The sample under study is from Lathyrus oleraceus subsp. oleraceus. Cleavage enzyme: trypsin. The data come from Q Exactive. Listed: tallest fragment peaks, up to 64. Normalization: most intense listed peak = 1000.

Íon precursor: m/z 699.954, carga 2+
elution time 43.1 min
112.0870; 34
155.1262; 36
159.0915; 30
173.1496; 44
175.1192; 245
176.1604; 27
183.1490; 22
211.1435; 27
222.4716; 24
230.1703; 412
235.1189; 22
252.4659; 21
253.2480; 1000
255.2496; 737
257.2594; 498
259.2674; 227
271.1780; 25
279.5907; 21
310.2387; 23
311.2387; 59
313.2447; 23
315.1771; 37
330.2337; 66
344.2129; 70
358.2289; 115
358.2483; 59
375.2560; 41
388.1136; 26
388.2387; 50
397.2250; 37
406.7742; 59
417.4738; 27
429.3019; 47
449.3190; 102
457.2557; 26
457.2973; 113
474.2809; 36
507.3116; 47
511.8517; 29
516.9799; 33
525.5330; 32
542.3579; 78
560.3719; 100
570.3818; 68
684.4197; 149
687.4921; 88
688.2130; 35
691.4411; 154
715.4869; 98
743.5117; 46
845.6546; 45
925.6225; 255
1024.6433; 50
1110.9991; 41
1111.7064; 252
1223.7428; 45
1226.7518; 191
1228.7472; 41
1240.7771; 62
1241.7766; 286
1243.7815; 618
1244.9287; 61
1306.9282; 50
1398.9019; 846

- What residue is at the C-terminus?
  Residue: arginine (R).

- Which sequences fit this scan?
  * (tmt)-QK(tmt)PIWLR (prob. 0.95)

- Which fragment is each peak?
  y1 175.1192, y3 474.2809, y5 684.4197, b1 358.2289, b2 715.4869, b4 925.6225, b5 1111.7064, y2-NH3 271.1780, y3-NH3 457.2557, y6-NH3 1024.6433, a1 330.2337, a2 687.4921, precursor-NH3^2+ 691.4411, precursor 1398.9019, immonium R-NH3 112.0870, immonium W 159.0915, tag ion 230.1703

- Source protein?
  Heat shock protein 83 (KIW84_033455, A0A9D4Y1D3, Pisum sativum), residues 263 to 269; number of other genes with the same peptide: 1.

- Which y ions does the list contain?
  y1, y3 and y5.

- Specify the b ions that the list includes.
  b1, b2, b4 and b5.